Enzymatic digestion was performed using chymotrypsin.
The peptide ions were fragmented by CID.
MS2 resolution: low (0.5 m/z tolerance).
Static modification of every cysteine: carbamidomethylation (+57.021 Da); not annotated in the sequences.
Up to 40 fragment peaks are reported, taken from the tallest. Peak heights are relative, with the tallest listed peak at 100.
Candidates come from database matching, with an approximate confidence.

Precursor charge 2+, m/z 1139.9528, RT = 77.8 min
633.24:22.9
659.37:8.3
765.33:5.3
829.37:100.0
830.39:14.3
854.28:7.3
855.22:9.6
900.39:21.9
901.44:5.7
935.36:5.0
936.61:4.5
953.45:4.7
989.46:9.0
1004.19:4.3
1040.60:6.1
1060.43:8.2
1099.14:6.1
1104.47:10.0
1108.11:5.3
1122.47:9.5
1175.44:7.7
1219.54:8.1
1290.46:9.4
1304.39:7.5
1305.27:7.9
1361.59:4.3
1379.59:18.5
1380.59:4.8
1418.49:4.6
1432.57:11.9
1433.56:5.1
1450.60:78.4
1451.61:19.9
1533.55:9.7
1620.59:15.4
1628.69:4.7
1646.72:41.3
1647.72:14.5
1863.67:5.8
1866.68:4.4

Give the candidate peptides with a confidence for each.
* VAEIM[Oxidation]VSDQDDCAPVGCSM[Oxidation]Y (99%)

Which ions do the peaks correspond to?
- y5, 633.24
- y7, 829.37
- y8, 900.39
- y9, 1060.43
- y10, 1175.44
- y11, 1290.46
- y12, 1418.49
- y13, 1533.55
- y14, 1620.59
- y16, 1866.68
- b6, 659.37
- b9, 989.46
- b10, 1104.47
- b11, 1219.54
- b12, 1379.59
- b13, 1450.60
- b15, 1646.72
- b17, 1863.67
- b12-H2O, 1361.59
- b13-H2O, 1432.57
- b15-H2O, 1628.69
- y7 M+1, 830.39
- y8 M+1, 901.44
- b12 M+1, 1380.59
- b13 M+1, 1451.61
- b15 M+1, 1647.72

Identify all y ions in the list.
y5, y7, y8, y9, y10, y11, y12, y13, y14 and y16.

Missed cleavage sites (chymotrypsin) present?
None present.

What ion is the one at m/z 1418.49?
m/z 1418.49: y12, the last 12 residues (QDDCAPVGCSMY), charge 1+.

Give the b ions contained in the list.
b6, b9, b10, b11, b12, b13, b15 and b17.